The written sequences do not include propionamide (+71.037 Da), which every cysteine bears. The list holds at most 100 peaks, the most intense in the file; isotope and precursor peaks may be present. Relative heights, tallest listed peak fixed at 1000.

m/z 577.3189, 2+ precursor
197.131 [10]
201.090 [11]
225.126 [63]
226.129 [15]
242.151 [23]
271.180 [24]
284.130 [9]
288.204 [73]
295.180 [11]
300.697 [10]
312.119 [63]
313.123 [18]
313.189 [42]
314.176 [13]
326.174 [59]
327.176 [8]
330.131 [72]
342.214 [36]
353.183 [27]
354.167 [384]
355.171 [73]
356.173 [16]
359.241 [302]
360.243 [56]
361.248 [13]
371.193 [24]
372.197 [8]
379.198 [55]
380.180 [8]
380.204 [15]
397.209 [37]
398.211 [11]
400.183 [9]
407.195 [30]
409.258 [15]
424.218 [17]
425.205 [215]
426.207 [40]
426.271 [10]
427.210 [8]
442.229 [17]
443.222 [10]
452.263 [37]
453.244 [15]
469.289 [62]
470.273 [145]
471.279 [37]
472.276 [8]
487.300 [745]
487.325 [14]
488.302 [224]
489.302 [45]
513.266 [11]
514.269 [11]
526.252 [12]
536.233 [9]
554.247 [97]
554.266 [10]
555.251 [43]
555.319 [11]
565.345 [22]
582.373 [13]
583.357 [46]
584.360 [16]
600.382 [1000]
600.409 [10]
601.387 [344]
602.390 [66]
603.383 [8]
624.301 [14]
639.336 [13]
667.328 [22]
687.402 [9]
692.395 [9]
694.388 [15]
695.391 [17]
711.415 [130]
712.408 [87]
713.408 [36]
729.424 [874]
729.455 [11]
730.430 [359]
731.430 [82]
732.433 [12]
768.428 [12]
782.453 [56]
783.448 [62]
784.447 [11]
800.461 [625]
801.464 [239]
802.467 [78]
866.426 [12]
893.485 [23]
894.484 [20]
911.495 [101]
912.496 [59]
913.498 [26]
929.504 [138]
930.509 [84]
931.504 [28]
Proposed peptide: [Glu->pyro-Glu]-EIEAEIQALR (prob. 0.75)
Matched peaks: a2 197.131, b2 225.126, b2 13C 226.129, internal IQ 242.151, y2-NH3 271.180, y2 288.204, y5++ 300.697, internal EAE-H2O 312.119, internal EAE-H2O 13C 313.123, internal IQA 313.189, a3 326.174, a3 13C 327.176, internal EAE 330.131, y3-NH3 342.214, internal EIQ-H2O 353.183, b3 354.167, b3 13C 355.171, b3 13C2 356.173, y3 359.241, y3 13C 360.243, y3 13C2 361.248, internal EIQ 371.193, internal EIQ 13C 372.197, a4 397.209, a4 13C 398.211, b4-H2O 407.195, b4 425.205, b4 13C 426.207, internal IQAL 426.271, b4 13C2 427.210, internal AEIQ 442.229, y4-H2O 469.289, y4-NH3 470.273, y4-NH3 13C 471.279, y4 487.300, y4 13C 488.302, y4 13C2 489.302, a5 526.252, b5-H2O 536.233, b5 554.247, b5 13C 555.251, y5-NH3 583.357, y5-NH3 13C 584.360, y5 600.382, y5 13C 601.387, y5 13C2 602.390, a6 639.336, b6 667.328, y6-H2O 711.415, y6-NH3 712.408, y6-NH3 13C 713.408, y6 729.424, y6 13C 730.430, y6 13C2 731.430, y6 13C3 732.433, y7-H2O 782.453, y7-NH3 783.448, y7-NH3 13C 784.447, y7 800.461, y7 13C 801.464, y7 13C2 802.467, b8 866.426, y8-H2O 911.495, y8-H2O 13C 912.496, y8-H2O 13C2 913.498, y8 929.504, y8 13C 930.509, y8 13C2 931.504

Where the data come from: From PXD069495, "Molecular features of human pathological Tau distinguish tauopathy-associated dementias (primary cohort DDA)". Sampled organism(s): Homo sapiens. Conditions of this sample: material: cerebral cortex; clinical group: Alzheimer disease; extract: sarkosyl-insoluble fraction. Digestion protease: trypsin. The peptides were measured on timsTOF Pro.